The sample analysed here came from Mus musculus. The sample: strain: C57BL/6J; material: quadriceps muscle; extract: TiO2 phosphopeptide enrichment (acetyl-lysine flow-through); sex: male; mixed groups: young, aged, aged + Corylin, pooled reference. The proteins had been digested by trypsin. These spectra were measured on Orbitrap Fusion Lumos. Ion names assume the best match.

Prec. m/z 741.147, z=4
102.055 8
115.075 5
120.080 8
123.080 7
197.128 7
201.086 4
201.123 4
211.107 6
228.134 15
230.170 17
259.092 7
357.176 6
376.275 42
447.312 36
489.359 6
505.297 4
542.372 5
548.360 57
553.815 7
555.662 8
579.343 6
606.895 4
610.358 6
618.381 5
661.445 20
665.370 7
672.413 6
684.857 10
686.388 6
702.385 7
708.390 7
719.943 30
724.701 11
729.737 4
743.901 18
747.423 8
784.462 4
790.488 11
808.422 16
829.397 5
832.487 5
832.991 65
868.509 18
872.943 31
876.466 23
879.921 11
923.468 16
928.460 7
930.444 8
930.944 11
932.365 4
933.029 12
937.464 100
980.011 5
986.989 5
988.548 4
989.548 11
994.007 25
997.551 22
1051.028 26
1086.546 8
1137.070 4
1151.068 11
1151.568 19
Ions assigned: 937.464: b13^2; 548.360: y3; 376.275: y1; 447.312: y2; 872.943: b12^2; 1051.028: b15^2; 994.007: b14^2; 661.445: y4; 1151.568: b17^2 13C; 743.901: b10^2; 230.170: cleaved tag; 808.422: b11^2; 228.134: internal IN; 1151.068: b17^2; 724.701: b16^3; 790.488: y5; 1086.546: b16^2; 102.055: immonium E; 928.460: b13-H2O^2; 259.092: internal EE; 686.388: b9^2; 672.413: b3; 357.176: internal EIN; 201.086: internal AE; 1137.070: y18-NH3^2
Putative peptide: [TMT6plex]-IK[Lactyl]ELTERAEDEEEINAELTAK[TMT6plex] - favoured, 65%; anything else - outside chance, 35%
Precursor neutral mass: 2960.559 Da